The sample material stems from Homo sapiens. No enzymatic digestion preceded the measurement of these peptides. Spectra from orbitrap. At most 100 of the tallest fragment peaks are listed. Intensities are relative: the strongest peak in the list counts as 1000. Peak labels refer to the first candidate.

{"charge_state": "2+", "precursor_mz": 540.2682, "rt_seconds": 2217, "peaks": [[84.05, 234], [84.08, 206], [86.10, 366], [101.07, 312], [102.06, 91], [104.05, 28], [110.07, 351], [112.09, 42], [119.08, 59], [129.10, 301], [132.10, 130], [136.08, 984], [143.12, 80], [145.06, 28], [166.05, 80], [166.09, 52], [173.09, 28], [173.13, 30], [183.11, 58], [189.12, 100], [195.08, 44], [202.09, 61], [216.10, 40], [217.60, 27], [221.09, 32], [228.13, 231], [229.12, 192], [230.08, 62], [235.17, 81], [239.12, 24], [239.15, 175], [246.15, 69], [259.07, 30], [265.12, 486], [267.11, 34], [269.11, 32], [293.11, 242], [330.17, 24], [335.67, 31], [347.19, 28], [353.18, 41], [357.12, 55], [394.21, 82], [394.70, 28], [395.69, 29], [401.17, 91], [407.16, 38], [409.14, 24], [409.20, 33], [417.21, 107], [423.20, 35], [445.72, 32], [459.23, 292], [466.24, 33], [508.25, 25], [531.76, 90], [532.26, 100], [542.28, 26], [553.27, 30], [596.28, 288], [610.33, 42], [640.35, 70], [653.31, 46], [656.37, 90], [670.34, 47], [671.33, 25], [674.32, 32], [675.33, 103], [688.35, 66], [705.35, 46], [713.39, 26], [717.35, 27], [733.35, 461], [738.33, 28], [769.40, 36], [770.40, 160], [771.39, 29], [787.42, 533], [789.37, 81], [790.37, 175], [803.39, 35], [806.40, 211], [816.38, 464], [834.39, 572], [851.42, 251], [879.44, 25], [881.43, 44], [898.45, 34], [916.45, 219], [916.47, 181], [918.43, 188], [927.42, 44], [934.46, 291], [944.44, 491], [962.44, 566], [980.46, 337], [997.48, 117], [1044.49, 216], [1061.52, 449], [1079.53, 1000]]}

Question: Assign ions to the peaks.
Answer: 246.15 = y(2) +QV, 347.19 = y(3) +T, 640.35 = y(5) +RH, 787.42 = y(6) +F, 394.21 = y(6)^2, 916.47 = y(7) +E, 293.11 = b(2) +YE, 596.28 = b(4) +FR, 733.35 = b(5) +H, 834.39 = b(6) +T, 962.44 = b(7) +Q, 228.13 = y(2)-H2O, 229.12 = y(2)-NH3, 330.17 = y(3)-NH3, 466.24 = y(4)-H2O, 769.40 = y(6)-H2O, 770.40 = y(6)-NH3, 898.45 = y(7)-H2O, 816.38 = b(6)-H2O, 944.44 = b(7)-H2O, 265.12 = a(2), 705.35 = a(5), 806.40 = a(6), 934.46 = a(7), 531.76 = prec-NH3^2, 1079.53 = prec, 239.12 = int HT, 542.28 = int FRHT, 84.05 = immonium E-H2O, 101.07 = immonium Q, 102.06 = immonium E, 110.07 = immonium H, 112.09 = immonium R-NH3, 136.08 = immonium Y

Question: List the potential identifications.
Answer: YEFRHTQV
Est. probability: 0.99
Alternatives: none

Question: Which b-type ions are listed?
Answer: b2, b4, b5, b6 and b7.